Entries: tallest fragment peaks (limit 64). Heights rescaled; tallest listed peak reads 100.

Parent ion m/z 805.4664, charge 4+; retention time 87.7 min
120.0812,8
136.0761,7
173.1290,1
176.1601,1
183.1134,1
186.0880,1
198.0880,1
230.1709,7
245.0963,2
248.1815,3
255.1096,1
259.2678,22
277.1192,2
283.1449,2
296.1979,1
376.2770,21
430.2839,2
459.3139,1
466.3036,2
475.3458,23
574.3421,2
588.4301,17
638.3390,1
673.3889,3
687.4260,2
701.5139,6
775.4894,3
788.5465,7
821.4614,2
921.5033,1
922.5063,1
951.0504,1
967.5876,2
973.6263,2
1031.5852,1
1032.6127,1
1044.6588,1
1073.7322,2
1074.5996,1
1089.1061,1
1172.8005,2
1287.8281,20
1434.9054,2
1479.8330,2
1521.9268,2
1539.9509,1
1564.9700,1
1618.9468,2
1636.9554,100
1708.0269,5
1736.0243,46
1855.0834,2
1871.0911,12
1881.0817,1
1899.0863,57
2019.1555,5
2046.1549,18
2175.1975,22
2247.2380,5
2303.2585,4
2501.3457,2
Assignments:
  376.2770 y(1) +K(+229.16)
  475.3458 y(2) +V
  588.4301 y(3) +L
  701.5139 y(4) +L
  788.5465 y(5) +S
  973.6263 y(7) +GQ
  1044.6588 y(8) +A
  1073.7322 b(3) +(+229.16)-K(+229.16)K(+229.16)E
  1172.8005 b(4) +V
  1287.8281 b(5) +D
  1434.9054 b(6) +F
  1521.9268 b(7) +S
  1636.9554 b(8) +D
  1736.0243 b(9) +V
  1899.0863 b(10) +Y
  2046.1549 b(11) +F
  2175.1975 b(12) +E
  2303.2585 b(14) +AG
  1618.9468 b(8)-H2O
  1881.0817 b(10)-H2O
  1708.0269 a(9)
  1871.0911 a(10)
  186.0880 GQ internal
  277.1192 FE internal
  120.0812 immonium F
  136.0761 immonium Y
  230.1709 cleaved tag
Sequence: (+229.16)-K(+229.16)K(+229.16)EVDFSDVYFEAGQSLLVK(+229.16)
Estimated confidence: secure, 99%
Mods: a TMT 6/10/11-plex tag on the N-terminus, a TMT 6/10/11-plex tag on K1, a TMT 6/10/11-plex tag on K2 and a TMT 6/10/11-plex tag on K20; Elemental formula: C138[13C]16H244N28[15N]4O41; Theoretical neutral mass: 3217.8410 Da; Mass error: -1.4 ppm; Protein match: ABC transporter glutamine-binding protein GlnH (glnH, O34563); Position in protein: 124-143; Precursor neutral mass: 3217.836 Da; Order not fixed by the main ion series: K1-E3

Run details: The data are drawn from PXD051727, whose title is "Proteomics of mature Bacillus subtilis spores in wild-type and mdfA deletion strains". Sample organism: Bacillus subtilis PY79. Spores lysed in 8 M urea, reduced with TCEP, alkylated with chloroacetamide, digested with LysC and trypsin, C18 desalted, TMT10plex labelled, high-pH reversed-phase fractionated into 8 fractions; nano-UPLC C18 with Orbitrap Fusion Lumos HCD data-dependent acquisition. Protein digestion was performed with trypsin.